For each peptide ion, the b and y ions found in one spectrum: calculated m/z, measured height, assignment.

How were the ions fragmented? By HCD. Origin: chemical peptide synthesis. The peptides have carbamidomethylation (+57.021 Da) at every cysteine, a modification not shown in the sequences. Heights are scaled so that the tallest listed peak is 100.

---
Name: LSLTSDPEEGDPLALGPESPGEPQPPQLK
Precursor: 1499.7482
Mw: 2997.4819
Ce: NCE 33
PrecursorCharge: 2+
m_z: [415.255, 485.308, 582.361, 807.472, 1090.589, 1144.500, 1177.621, 1403.717, 1460.738, 1573.822]
abundance: [7, 9, 100, 43, 36, 9, 7, 11, 38, 10]
ann: ["b4", "y4", "y5", "y7", "y10", "b11", "y11", "y13", "y14", "y15"]

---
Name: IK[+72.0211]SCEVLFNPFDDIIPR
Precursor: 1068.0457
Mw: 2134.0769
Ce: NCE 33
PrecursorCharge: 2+
m_z: [175.119, 272.172, 314.207, 385.256, 401.239, 498.340, 613.367, 728.394, 875.462, 972.515, 1086.558, 1233.626, 1346.710, 1445.779, 1574.821]
abundance: [24, 62, 43, 16, 16, 36, 38, 8, 4, 100, 69, 76, 82, 26, 12]
ann: ["y1", "y2", "b2", "y3", "b3", "y4", "y5", "y6", "y7", "y8", "y9", "y10", "y11", "y12", "y13"]

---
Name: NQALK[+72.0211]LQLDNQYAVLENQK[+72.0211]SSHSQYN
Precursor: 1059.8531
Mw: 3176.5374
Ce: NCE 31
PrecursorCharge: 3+
m_z: [133.061, 243.109, 296.124, 314.146, 368.156, 424.183, 427.230, 434.748, 511.215, 548.803, 575.760, 605.825, 627.346, 632.781, 648.274, 669.854, 697.303, 735.306, 740.430, 751.386, 786.904, 803.379, 822.338, 838.897, 868.489, 892.981, 981.573, 1014.523, 1022.454, 1096.600, 1150.512, 1155.535, 1178.611, 1210.643, 1222.127, 1264.555, 1338.701, 1393.598, 1501.765, 1506.682, 1572.802, 1605.750, 1671.870, 1676.787]
abundance: [58, 100, 81, 73, 1, 1, 54, 1, 9, 1, 4, 7, 59, 3, 13, 49, 2, 14, 48, 52, 18, 5, 36, 7, 20, 1, 13, 4, 11, 10, 4, 4, 1, 8, 4, 23, 12, 27, 2, 15, 2, 5, 3, 6]
ann: ["y1", "b2", "y2", "b3", "y6++", "y3", "b4", "b7++", "y4", "b9++", "y9++", "b10++", "b5", "y10++", "y5", "b11++", "y11++", "y6", "b6", "b12++", "b13++", "y13++", "y7", "y14++", "b7", "b15++", "b8", "b17++", "y8", "b9", "y9", "y19++", "b19++", "b10", "b20++", "y10", "b11", "y11", "b12", "y12", "b13", "y13", "b14", "y14"]

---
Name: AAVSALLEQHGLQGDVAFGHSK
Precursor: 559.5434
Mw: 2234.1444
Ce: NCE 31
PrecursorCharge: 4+
m_z: [143.081, 147.113, 186.106, 214.616, 234.145, 242.150, 288.150, 323.669, 329.182, 371.204, 373.203, 400.219, 428.225, 430.717, 459.227, 513.303, 523.257, 574.957, 575.294, 612.651, 626.387, 636.331, 646.331, 659.859, 665.341, 676.839, 740.868, 745.399, 755.430, 795.418, 805.390, 860.426, 861.932, 917.448, 918.474, 953.992, 997.508, 1020.547, 1045.506, 1077.569, 1158.590, 1190.653, 1215.612, 1352.671, 1480.729, 1722.856]
abundance: [100, 7, 1, 1, 18, 31, 8, 11, 12, 25, 9, 4, 43, 4, 5, 6, 5, 1, 60, 4, 2, 3, 87, 1, 2, 23, 10, 26, 1, 1, 38, 12, 68, 42, 51, 10, 17, 1, 11, 6, 4, 2, 16, 6, 1, 1]
ann: ["b2", "y1", "y3++", "y4++", "y2", "b3", "y5++", "y6++", "b4", "y3", "y7++", "b5", "y4", "y8++", "y9++", "b6", "y10++", "y16+++", "y5", "y17+++", "b7", "y18+++", "y6", "b13++", "y19+++", "y13++", "y14++", "y7", "b8", "b16++", "y15++", "y8", "y16++", "y9", "y17++", "y18++", "y19++", "b10", "y10", "b11", "y11", "b12", "y12", "y13", "y14", "y16"]

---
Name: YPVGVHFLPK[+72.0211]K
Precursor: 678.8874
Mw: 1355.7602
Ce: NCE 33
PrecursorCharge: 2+
m_z: [147.113, 261.123, 347.229, 360.192, 400.708, 417.213, 421.250, 444.282, 457.250, 499.295, 516.282, 548.829, 557.366, 597.356, 653.341, 704.434, 800.409, 841.493, 913.493, 940.561, 997.583, 1010.546, 1096.651, 1193.704, 1210.662]
abundance: [30, 28, 20, 6, 2, 10, 9, 100, 2, 14, 6, 11, 19, 55, 5, 15, 16, 30, 35, 5, 33, 3, 19, 8, 10]
ann: ["y1", "b2", "y2", "b3", "b7++", "b4", "y6++", "y3", "b8++", "y8++", "b5", "y9++", "y4", "y10++", "b6", "y5", "b7", "y6", "b8", "y7", "y8", "b9", "y9", "y10", "b10"]

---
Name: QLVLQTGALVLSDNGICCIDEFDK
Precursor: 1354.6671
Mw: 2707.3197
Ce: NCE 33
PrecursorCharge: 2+
m_z: [147.113, 242.150, 262.140, 341.218, 409.208, 454.302, 538.251, 582.361, 653.278, 683.409, 766.362, 811.467, 924.551, 926.392, 1023.620, 1086.423, 1199.507, 1256.529, 1370.572, 1485.599, 1572.630, 1685.715, 1784.783, 1968.904]
abundance: [9, 88, 22, 100, 22, 26, 24, 11, 36, 16, 10, 9, 8, 22, 4, 39, 4, 15, 16, 10, 21, 13, 8, 4]
ann: ["y1", "b2", "y2", "b3", "y3", "b4", "y4", "b5", "y5", "b6", "y6", "b8", "b9", "y7", "b10", "y8", "y9", "y10", "y11", "y12", "y13", "y14", "y15", "y17"]

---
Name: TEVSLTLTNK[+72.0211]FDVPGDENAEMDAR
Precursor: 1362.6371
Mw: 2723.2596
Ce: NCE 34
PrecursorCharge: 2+
m_z: [175.119, 231.098, 246.156, 330.166, 361.183, 492.223, 621.266, 631.330, 692.303, 806.346, 935.389, 1050.416, 1107.437, 1159.620, 1204.490, 1303.558, 1418.585, 1565.654, 1879.813, 1980.860]
abundance: [8, 12, 39, 7, 6, 6, 3, 4, 4, 7, 17, 3, 5, 6, 100, 23, 16, 17, 4, 5]
ann: ["y1", "b2", "y2", "b3", "y3", "y4", "y5", "b6", "y6", "y7", "y8", "y9", "y10", "b10", "y11", "y12", "y13", "y14", "y16", "y17"]